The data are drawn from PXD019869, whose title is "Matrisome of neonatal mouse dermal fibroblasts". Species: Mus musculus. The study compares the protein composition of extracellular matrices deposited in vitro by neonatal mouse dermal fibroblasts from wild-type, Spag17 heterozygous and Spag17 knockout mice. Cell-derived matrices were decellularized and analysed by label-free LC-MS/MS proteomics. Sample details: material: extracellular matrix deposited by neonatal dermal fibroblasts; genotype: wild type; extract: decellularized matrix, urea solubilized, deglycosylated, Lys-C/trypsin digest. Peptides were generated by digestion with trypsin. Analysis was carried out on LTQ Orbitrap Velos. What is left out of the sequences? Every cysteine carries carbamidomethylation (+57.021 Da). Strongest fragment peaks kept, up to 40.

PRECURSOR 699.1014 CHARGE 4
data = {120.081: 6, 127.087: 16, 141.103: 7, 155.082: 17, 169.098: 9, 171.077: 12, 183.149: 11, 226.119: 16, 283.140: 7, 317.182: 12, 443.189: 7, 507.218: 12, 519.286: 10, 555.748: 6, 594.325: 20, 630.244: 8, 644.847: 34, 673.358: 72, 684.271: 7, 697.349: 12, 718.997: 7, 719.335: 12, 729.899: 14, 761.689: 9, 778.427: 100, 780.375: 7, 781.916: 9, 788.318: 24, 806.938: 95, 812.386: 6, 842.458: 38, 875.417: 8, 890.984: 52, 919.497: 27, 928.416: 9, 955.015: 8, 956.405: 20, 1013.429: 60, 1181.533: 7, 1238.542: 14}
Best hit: N[+0.9840]GDRGETGPAGPAGPIGPAGARGPAGPQGPR, 0.85
Mass error: +2.2 ppm | Explained intensity: 85% | Cleavages seen: 11 of 30 | Source protein: Collagen alpha-1(I) chain (Col1a1, P11087) | Species: Mus musculus | Order taken from the database: N1-E6, T7-G8, P18-R31
Fragment matches: 127.087 = internal GP-CO; 141.103 = internal PA-CO; 155.082 = internal GP; 169.098 = internal PA; 226.119 = internal PQ; 283.140 = internal GPQ; 443.189 = b9^2; 507.218 = b11^2; 519.286 = y17^3; 555.748 = b12^2; 594.325 = y20^3; 630.244 = b6; 644.847 = y14^2; 673.358 = y15^2; 729.899 = y16^2; 778.427 = y17^2; 788.318 = b8; 806.938 = y18^2; 842.458 = y19^2; 890.984 = y20^2; 919.497 = y21^2; 928.416 = a10; 955.015 = y22^2; 956.405 = b10; 1013.429 = b11; 1238.542 = b14